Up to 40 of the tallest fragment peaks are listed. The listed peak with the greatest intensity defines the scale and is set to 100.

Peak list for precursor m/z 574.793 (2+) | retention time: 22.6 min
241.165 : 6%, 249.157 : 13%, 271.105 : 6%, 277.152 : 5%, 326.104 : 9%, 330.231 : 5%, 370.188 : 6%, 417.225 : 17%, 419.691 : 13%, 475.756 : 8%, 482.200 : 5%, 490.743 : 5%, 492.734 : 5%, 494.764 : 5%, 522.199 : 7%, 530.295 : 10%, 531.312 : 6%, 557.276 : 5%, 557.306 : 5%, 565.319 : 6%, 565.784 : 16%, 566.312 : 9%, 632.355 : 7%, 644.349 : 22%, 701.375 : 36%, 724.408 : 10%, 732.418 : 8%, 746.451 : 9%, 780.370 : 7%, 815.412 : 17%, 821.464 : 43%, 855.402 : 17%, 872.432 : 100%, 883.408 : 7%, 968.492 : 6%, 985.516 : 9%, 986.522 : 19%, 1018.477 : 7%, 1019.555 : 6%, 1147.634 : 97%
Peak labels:
ion	m/z
y4	417.225
y5 +L	530.295
y6 +N	644.349
y7 +G	701.375
y8 +N	815.412
y9 +G	872.432
y10 +L	985.516
b2 +YL	277.152
y9-NH3	855.402
y10-NH3	968.492
a2	249.157
p-H2O(2+)	565.784
First choice: YLGNGNLNAGR
Est. probability: 99%
PTMs: none; Chemical formula: C48H77N17O16; Explained intensity: 45%; Backbone bonds with an ion: 7 of 10; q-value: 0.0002; Order not shown by the fragments: N8-R11

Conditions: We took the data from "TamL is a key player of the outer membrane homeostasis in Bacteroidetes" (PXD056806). The sample was sourced from Flavobacterium johnsoniae. The sample: medium: CYE medium. Digested with trypsin. Recorded on timsTOF Pro.